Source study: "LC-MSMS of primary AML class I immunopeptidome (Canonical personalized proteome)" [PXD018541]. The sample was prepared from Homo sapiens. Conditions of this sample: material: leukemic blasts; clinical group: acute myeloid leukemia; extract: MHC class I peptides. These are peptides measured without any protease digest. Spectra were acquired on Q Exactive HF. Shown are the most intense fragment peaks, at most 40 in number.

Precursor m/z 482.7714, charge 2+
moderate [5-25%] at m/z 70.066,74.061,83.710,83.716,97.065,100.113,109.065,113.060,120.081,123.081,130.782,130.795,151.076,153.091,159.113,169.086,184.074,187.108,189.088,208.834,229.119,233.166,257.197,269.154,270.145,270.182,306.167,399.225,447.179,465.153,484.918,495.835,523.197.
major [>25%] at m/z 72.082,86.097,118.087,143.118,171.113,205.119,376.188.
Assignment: AVVEFLTSV
Confidence: near certain, 99%
Intensity explained: 64%; Backbone bonds with an ion: 6 of 8; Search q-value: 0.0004; Protein match: Ribonuclease 3 (DROSHA, Q9NRR4); Residues whose order the peaks leave open: A1-V2, F5-L6
What each peak is: y1 118.087; y2 205.119; y3 306.167; b2 171.113; b3 270.182; b4 399.225; y2-H2O 187.108; a2 143.118; int. TS 189.088; int. VE 229.119; int. VEF 376.188; imm. V 72.082; imm. T 74.061; imm. L/I 86.097; imm. F 120.081